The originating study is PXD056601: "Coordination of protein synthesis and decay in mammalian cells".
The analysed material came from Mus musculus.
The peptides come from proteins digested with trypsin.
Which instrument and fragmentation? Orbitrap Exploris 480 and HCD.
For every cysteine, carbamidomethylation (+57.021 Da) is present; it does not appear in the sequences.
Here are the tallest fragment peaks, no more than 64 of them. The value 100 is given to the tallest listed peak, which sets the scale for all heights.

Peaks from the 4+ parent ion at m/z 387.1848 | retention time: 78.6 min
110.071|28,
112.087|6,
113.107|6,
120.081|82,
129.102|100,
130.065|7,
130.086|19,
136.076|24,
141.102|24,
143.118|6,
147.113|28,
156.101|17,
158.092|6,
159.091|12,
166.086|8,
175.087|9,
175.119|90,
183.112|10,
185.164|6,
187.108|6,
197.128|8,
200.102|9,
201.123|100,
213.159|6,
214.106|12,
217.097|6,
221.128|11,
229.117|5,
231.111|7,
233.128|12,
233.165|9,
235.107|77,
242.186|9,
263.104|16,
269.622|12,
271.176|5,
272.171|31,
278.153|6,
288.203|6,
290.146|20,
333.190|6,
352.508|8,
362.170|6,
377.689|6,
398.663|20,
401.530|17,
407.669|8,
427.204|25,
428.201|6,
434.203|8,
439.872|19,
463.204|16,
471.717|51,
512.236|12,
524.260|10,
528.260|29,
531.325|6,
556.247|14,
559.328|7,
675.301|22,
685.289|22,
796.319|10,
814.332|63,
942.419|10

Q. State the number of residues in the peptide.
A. 12 residues in total.

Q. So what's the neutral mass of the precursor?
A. The expression (m/z − 1.00728) × 4 evaluates to 1544.710 Da.

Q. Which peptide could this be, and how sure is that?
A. DIDFLKEEEHDR [99%]

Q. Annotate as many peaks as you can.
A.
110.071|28 H immonium,
112.087|6 R-NH3 immonium,
113.107|6 unassigned,
120.081|82 F immonium,
129.102|100 unassigned,
130.065|7 unassigned,
130.086|19 unassigned,
136.076|24 unassigned,
141.102|24 unassigned,
143.118|6 unassigned,
147.113|28 unassigned,
156.101|17 unassigned,
158.092|6 y(1)-NH3,
159.091|12 unassigned,
166.086|8 unassigned,
175.087|9 unassigned,
175.119|90 y(1),
183.112|10 unassigned,
185.164|6 unassigned,
187.108|6 unassigned,
197.128|8 unassigned,
200.102|9 unassigned,
201.123|100 a(2),
213.159|6 unassigned,
214.106|12 y(3)++,
217.097|6 unassigned,
221.128|11 unassigned,
229.117|5 b(2),
231.111|7 unassigned,
233.128|12 unassigned,
233.165|9 unassigned,
235.107|77 int(DF-CO),
242.186|9 int(LK),
263.104|16 int(DF),
269.622|12 y(4)-H2O++,
271.176|5 unassigned,
272.171|31 unassigned,
278.153|6 unassigned,
288.203|6 unassigned,
290.146|20 y(2),
333.190|6 unassigned,
352.508|8 y(8)+++,
362.170|6 unassigned,
377.689|6 unassigned,
398.663|20 y(6)-H2O++,
401.530|17 y(9)+++,
407.669|8 y(6)++,
427.204|25 y(3),
428.201|6 unassigned,
434.203|8 unassigned,
439.872|19 y(10)+++,
463.204|16 y(7)-NH3++,
471.717|51 y(7)++,
512.236|12 unassigned,
524.260|10 unassigned,
528.260|29 y(8)++,
531.325|6 unassigned,
556.247|14 y(4),
559.328|7 unassigned,
675.301|22 unassigned,
685.289|22 y(5),
796.319|10 y(6)-H2O,
814.332|63 y(6),
942.419|10 y(7)

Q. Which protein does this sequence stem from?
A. Inosine-5'-monophosphate dehydrogenase 2 (Impdh2, P24547), residues 162 to 173.

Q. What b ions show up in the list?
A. b2.